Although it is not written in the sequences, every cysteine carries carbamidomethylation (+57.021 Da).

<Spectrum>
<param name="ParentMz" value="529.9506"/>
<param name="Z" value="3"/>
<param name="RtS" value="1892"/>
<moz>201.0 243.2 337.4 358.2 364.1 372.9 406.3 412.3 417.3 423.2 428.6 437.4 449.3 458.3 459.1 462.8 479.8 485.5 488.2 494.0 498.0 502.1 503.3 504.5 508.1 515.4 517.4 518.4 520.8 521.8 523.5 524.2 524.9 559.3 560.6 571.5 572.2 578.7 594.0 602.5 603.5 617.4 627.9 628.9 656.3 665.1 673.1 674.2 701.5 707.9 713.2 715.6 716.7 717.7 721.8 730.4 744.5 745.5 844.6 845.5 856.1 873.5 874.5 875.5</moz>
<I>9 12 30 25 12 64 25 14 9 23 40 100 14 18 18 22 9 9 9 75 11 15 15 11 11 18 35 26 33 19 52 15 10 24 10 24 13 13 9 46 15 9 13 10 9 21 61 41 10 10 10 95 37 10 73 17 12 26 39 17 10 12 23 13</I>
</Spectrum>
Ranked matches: {"KDPAFNAELNDLLK": 0.99}
Mods: none
Explained intensity: 53%
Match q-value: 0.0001
Source protein: Tryptophan synthase beta chain (trpB, A0ABT5UJV6)
Residues: 34-47
Residues the ladder does not order: P3-A4, D11-L12
Fragment ions: 337.4 is b6²⁺, 372.9 is b7²⁺, 412.3 is b4, 437.4 is b8²⁺, 458.3 is y8²⁺, 488.2 is y4, 494.0 is b9²⁺, 515.4 is y9²⁺, 524.2 is prec-H2O³⁺, 559.3 is b5, 602.5 is y5, 603.5 is y5 iso1, 665.1 is b12²⁺, 673.1 is y12²⁺, 715.6 is y6, 716.7 is y6 iso1, 721.8 is b13²⁺, 730.4 is y13²⁺, 744.5 is b7, 844.6 is y7, 845.5 is y7 iso1, 873.5 is b8

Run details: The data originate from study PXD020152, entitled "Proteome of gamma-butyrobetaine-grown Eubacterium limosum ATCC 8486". The material is from Eubacterium limosum. Sample conditions: strain: ATCC 8486; genome: CP019962.1; material: cells; treatment: gamma-butyrobetaine as growth substrate; dose: 50 mM; medium: defined anaerobic low salt medium. Enzymatic digestion was performed using trypsin. Instrument: Orbitrap Fusion. Fragment tolerance: 0.5 m/z.